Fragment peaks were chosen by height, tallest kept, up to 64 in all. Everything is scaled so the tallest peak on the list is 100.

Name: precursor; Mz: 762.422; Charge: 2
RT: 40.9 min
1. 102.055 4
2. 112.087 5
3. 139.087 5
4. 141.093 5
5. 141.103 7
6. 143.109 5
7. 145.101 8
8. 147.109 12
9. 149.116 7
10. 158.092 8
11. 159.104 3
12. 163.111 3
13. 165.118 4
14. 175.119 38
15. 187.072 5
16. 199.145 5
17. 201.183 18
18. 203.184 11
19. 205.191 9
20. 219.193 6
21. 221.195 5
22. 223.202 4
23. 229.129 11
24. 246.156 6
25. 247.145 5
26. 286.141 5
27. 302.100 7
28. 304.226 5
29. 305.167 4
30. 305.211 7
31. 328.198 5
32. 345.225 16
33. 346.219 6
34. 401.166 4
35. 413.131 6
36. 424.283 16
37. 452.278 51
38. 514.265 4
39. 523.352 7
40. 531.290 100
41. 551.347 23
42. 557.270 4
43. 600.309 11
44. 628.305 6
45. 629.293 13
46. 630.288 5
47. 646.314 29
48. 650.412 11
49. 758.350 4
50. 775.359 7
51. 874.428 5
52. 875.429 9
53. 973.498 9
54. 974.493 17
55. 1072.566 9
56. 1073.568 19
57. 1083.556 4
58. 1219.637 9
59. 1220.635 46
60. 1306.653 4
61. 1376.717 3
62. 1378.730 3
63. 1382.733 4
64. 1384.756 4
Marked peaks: imm E at 102.06 | imm R-NH3 at 112.09 | y1-NH3 at 158.09 | y1 at 175.12 | internal GE at 187.07 | internal VV at 199.15 | y2-NH3 at 229.13 | y2 at 246.16 | internal GEV at 286.14 | internal EN(deam)G at 302.10 | tag ion at 305.21 | y3-NH3 at 328.20 | y3 at 345.23 | internal VEN(deam)G at 401.17 | a1 at 424.28 | b1 at 452.28 | y5-NH3 at 514.27 | a2 at 523.35 | y5 at 531.29 | b2 at 551.35 | y6-H2O at 628.31 | y6-NH3 at 629.29 | y6 at 646.31 | b3 at 650.41 | y7 at 775.36 | y8 at 874.43 | y9 at 973.50 | y10 at 1072.57
Suggested sequence: (itraq8)-FVVVEN(deam)GEVAR [very high, 99%]
Formula: C61[13C]7H110N17[15N]O21; Monoisotopic mass: 1522.8298 Da; Share of listed intensity explained: 60%; Cleavages seen: 9 of 10; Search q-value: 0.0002; Order taken from the database: G7-E8

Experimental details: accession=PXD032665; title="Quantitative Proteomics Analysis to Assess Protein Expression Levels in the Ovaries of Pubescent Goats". Origin (species): Capra hircus. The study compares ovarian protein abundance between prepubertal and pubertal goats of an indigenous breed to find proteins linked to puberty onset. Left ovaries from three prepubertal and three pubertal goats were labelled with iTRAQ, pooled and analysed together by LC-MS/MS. Conditions of this sample: strain: Anhui white goat; material: ovary; itraq mix: prepubertal and pubertal ovaries. Protease for the digest: trypsin. Mass spectrometer: Q Exactive HF.